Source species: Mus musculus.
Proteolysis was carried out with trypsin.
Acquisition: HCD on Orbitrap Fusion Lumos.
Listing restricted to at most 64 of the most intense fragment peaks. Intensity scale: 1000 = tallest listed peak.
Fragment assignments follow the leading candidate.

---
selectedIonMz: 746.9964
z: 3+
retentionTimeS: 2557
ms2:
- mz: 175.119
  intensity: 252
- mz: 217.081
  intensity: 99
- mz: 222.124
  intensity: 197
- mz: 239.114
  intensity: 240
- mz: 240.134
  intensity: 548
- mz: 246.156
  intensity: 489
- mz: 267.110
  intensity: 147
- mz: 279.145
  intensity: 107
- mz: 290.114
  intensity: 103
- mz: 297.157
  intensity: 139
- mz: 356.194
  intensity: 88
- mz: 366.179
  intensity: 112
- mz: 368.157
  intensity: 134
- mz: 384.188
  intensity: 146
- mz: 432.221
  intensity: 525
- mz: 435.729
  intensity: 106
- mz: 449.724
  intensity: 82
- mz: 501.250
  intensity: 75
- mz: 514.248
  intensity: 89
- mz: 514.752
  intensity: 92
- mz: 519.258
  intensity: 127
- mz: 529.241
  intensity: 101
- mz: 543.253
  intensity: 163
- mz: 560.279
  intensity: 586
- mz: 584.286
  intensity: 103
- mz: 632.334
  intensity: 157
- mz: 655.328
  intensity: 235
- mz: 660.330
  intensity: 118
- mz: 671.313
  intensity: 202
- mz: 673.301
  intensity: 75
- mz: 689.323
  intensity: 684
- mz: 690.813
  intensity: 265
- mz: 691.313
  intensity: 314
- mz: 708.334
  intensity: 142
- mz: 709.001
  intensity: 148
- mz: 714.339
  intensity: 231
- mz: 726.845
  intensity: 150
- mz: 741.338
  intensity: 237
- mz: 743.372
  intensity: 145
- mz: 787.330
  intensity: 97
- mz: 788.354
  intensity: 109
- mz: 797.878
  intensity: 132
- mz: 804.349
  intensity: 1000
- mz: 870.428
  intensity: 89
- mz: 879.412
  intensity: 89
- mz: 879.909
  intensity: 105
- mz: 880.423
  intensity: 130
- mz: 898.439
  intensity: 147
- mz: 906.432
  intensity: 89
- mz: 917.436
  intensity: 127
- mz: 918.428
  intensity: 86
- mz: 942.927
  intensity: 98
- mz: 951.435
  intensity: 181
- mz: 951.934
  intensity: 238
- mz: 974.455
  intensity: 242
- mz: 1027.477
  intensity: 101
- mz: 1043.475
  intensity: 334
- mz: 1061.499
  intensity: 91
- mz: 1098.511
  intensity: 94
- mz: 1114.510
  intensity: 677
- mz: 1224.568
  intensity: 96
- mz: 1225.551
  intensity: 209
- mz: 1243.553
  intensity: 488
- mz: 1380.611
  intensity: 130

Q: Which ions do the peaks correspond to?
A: 175.119 y1+; 246.156 y2+; 432.221 y4+; 560.279 y5+; 689.323 y6+; 804.349 y7+; 917.436 y8+; 974.455 y9+; 240.134 b2+; 297.157 b3+; 384.188 b4+; 660.330 b6+; 898.439 b8+; 449.724 b8++; 1027.477 b9+; 514.248 b9++; 1098.511 b10+; 543.253 y5-NH3+; 671.313 y6-H2O+; 787.330 y7-NH3+; 1043.475 y10-H3PO4+; 1114.510 y11-H3PO4+; 1243.553 y12-H3PO4+; 1380.611 y13-H3PO4+; 690.813 y13-H3PO4++; 741.338 y14-H3PO4++; 797.878 y15-H3PO4++; 879.412 y16-H3PO4++; 951.435 y18-H3PO4++; 222.124 b2-H2O+; 279.145 b3-H2O+; 366.179 b4-H2O+; 529.241 b5-H2O+; 743.372 b7-H2O+; 880.423 b8-H2O+; 1224.568 b12-H3PO4+; 726.845 b14-H3PO4++; 356.194 a4+; 714.339 p-H3PO4+++; 239.114 TH internal; 267.110 HE internal; 368.157 THE internal; 514.752 b9++ isotope; 691.313 y13-H3PO4++ isotope; 879.909 y16-H3PO4++ isotope; 951.934 y18-H3PO4++ isotope

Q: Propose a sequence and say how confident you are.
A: [Gln->pyro-Glu]-QKGSYLTHEAS[Phospho]GLDEQGEAR 99%

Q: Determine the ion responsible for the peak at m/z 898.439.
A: The m/z 898.439 peak is b8+, meaning the first 8 residues (QKGSYLTH), charge 1+.

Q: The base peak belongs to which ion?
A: The ion y7+ gives the peak at m/z 804.349; it corresponds to the last 7 residues (DEQGEAR), charge 1+.

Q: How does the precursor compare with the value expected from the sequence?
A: With a calculated m/z of 746.9936, the error comes to +3.7 ppm.

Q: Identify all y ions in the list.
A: y1, y2, y4, y5, y6, y7, y8 and y9.